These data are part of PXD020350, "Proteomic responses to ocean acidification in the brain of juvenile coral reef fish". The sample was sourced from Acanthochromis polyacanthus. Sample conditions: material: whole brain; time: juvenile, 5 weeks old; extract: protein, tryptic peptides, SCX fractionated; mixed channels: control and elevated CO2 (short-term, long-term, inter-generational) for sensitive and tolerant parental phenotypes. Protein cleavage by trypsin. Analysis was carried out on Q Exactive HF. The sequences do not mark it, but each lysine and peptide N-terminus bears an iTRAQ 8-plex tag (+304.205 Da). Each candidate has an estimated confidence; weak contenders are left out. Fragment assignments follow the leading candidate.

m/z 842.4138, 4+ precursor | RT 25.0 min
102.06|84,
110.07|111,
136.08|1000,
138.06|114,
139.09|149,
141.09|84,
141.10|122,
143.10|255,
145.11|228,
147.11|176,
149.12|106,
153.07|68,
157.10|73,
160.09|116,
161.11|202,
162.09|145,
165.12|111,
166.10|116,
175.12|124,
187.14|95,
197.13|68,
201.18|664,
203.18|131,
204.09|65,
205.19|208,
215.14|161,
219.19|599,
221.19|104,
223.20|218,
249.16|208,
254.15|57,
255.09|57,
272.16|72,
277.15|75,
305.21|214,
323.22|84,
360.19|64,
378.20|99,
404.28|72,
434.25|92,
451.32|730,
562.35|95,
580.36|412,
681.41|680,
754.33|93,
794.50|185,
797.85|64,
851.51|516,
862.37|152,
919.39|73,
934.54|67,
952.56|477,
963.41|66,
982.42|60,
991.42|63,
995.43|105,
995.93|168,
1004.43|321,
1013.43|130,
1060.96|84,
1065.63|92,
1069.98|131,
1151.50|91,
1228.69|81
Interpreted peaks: y1 +K (451.32), y2 +E (580.36), y3 +T (681.41), y4 +L (794.50), y5 +G (851.51), y6 +T (952.56), y7 +I (1065.63), y8 +Y (1228.69), b1 +E (434.25), b10^2 (754.33), b11^2 +S (797.85), b12^2 +E (862.37), b13^2 +N (919.39), b15^2 +ST (1013.43), b16^2 +I (1069.98), b17^2 +Y (1151.50), y2-18 (562.35), y6-18 (934.54), b15-18^2 (1004.43), b16-18^2 (1060.96), int TI-28 (187.14), int TI-18 (197.13), int TI (215.14), int IY-28 (249.16), int ITG-18 (254.15), int ITG (272.16), int IY (277.15), int TIY-18 (360.19), int TIY (378.20), Imm-E (102.06), Imm-Y (136.08), tag ion (305.21)
Assignment: EM[Oxidation]GRPEEQDDSENSTIYITGLTEK
Confidence: 0.99
Chemical formula: C127[13C]14H228N36[15N]2O54S
Calculated mass: 3365.6394 Da
Error: -4.0 ppm
Bonds covered: 14 of 23
Order not fixed by the main ion series: M2-D10, S14-T15